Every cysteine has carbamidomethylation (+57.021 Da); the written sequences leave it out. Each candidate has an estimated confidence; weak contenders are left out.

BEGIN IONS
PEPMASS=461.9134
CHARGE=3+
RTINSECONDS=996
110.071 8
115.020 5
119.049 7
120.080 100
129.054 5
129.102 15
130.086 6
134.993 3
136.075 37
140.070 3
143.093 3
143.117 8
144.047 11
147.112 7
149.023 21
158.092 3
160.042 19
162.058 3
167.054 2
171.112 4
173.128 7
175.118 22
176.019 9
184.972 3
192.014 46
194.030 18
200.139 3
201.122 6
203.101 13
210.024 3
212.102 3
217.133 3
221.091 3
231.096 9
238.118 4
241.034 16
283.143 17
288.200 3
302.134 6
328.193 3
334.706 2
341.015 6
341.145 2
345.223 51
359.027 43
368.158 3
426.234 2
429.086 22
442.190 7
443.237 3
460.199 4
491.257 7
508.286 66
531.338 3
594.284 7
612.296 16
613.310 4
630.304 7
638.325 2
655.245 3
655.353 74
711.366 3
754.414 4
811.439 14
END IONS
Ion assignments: y_1 (175.118); y_2 (288.200); y_3 (345.223); y_4 (508.286); y_5 (655.353); y_6 (754.414); y_7 (811.439); b_2 (231.096); b_3 (302.134); b_5 (460.199); b_7 (630.304); y_1-NH3 (158.092); y_3-NH3 (328.193); y_4-NH3 (491.257); y_5-NH3 (638.325); b_5-H2O (442.190); b_7-H2O (612.296); b_8-H2O (711.366); a_2 (203.101); GL-CO internal (143.117); GL internal (171.112); YG internal (221.091); FYG internal (368.158); imm(F) (120.080); imm(Y) (136.075)
Proposed peptide: TEATGLGVFYGIR
Estimated probability: 0.99
Other contenders: none in contention
Mods: none
Elemental formula: C63H98N16O19
Precursor mass error: -0.8 ppm
Bond coverage: 10 of 12
Source protein: Glutamate dehydrogenase, mitochondrial (gluD, Q54KB7)
Organism: Dictyostelium discoideum
Precursor neutral mass: 1382.718 Da
Order not fixed by the main ion series: T1-E2, T4-G5

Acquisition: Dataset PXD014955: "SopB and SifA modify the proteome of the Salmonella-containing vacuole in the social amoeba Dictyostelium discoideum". The study covers Dictyostelium discoideum and Salmonella enterica subsp. enterica serovar Typhimurium str. 14028S. Recorded for this sample: fraction: gel slice 5. Digest: trypsin. Acquired on Q Exactive with HCD.